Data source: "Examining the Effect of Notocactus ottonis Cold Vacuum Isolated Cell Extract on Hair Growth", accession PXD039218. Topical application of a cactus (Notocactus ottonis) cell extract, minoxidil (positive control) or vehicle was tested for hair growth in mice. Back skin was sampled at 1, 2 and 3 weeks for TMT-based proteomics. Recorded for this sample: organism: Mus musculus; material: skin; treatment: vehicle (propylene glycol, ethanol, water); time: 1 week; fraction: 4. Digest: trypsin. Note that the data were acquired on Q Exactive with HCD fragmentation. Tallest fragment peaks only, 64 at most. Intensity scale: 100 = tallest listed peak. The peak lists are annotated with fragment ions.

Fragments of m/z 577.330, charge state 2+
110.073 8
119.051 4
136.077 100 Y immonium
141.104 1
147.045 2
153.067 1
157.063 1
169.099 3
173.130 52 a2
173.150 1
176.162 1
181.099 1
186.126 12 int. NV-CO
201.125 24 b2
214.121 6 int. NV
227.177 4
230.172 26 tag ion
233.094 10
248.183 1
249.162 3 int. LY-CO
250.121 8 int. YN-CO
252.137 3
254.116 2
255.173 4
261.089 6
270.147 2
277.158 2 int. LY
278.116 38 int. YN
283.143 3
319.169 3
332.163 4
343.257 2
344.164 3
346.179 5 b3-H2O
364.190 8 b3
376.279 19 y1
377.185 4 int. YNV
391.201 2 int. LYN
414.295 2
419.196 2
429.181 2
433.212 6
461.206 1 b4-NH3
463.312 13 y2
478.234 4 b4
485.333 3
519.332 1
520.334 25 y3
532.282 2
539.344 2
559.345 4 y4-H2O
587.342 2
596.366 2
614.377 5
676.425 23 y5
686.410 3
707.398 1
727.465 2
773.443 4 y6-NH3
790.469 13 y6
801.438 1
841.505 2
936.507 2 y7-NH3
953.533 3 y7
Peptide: SLYNVGGSK[TMT6plex]
Confidence: very strong
Theoretical neutral mass: 1152.6342 Da | Intensity explained: 78% | From protein: Keratin, type II cytoskeletal 5 (Krt5, Q922U2) | Position in protein: 61-69 | Neutral mass: 1152.645 Da